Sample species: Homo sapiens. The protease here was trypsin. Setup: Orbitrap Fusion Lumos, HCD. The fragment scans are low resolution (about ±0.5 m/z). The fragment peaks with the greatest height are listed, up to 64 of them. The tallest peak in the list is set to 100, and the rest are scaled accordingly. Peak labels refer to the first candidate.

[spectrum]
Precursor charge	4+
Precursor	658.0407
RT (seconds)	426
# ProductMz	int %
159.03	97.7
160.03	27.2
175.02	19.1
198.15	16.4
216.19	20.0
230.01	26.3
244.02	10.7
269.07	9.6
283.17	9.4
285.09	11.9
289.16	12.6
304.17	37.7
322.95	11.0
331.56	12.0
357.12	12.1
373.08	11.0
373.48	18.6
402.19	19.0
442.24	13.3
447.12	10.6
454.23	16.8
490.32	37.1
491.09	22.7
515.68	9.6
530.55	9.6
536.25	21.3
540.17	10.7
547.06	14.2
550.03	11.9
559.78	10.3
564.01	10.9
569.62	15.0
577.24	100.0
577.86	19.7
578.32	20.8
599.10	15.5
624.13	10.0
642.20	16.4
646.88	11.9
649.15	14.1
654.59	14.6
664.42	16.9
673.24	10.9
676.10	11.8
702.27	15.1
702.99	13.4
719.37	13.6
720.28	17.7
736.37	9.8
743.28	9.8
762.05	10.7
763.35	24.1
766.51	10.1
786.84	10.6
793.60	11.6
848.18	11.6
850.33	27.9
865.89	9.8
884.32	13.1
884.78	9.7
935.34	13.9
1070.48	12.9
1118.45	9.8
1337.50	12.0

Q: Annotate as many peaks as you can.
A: 577.24 y_5; 159.03 imm. W; 304.17 y_2; 490.32 y_4; 850.33 y_7; 763.35 y_6; 216.19 b_2; 175.02 y_1; 402.19 b_4; 198.15 b_2-H2O; 649.15 b_6; 935.34 b_9; 1070.48 b_21++; 289.16 y_5++; 1337.50 y_12; 646.88 b_13++; 848.18 y_16++ or y_24+++; 766.51 b_16-H2O++; 736.37 b_7

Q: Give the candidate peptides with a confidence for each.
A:
  SKADSC(cam)SQAAGTKGAEETSWSGEER, confident

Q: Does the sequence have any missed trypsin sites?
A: It contains 2, located after K2 and K13.

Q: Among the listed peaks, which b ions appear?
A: b2, b4, b6, b7, b9, b13 and b21.

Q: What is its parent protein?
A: Splicing factor, arginine/serine-rich 19 (SCAF1, Q9H7N4), residues 945 to 969.

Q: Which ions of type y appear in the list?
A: y1, y2, y4, y5, y6, y7 and y12.